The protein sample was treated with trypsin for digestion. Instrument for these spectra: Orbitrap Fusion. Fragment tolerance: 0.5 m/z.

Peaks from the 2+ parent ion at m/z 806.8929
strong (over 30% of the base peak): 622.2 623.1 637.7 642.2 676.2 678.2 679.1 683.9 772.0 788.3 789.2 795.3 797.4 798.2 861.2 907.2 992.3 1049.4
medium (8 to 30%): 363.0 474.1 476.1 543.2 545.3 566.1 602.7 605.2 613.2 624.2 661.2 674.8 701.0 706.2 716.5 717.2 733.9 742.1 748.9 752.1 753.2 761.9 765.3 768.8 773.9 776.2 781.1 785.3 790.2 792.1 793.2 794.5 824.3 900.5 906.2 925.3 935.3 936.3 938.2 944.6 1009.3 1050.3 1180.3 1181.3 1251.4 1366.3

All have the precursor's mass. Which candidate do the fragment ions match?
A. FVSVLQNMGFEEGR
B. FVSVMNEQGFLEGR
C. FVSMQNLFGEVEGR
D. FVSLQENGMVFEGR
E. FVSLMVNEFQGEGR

(B)
Totals of matched b and y ions: 6 for A, 8 for B, 4 for C, 3 for D and 3 for E.

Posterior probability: 99%
Marked peaks:
474.1: y4
1049.4: y9
1180.3: y10
683.9: y12++
992.3: b9
661.2: b6-NH3 or y6-NH3
678.2: y6 or b6
935.3: y8 or b8
1050.3: y9 13C